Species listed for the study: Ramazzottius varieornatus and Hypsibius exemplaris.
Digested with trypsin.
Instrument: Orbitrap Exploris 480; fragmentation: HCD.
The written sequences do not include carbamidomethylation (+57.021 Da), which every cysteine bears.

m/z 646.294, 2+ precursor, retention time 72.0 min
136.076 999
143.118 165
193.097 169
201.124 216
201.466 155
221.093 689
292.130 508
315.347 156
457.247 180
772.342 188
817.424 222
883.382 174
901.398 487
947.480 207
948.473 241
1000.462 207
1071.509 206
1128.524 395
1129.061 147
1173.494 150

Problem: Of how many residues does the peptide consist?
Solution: Length: 11 residues.

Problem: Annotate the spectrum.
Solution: 136.076 (Imm-Y), 221.093 (b2), 292.130 (b3), 901.398 (y7), 1128.524 (y10), 1000.462 (y8), 1071.509 (y9), 772.342 (y6), 457.247 (y3), 883.382 (y7-H2O), 193.097 (a2)

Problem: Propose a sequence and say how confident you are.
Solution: YGAVEEAN(deam)YFK 95%

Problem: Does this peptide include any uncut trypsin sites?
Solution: No missed cleavages.

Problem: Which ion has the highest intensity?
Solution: The annotation at m/z 136.076 is Imm-Y, which stands for the immonium ion of tyrosine.

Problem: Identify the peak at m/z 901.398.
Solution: m/z 901.398 = y7; the last 7 residues (EEANYFK), charge 1+.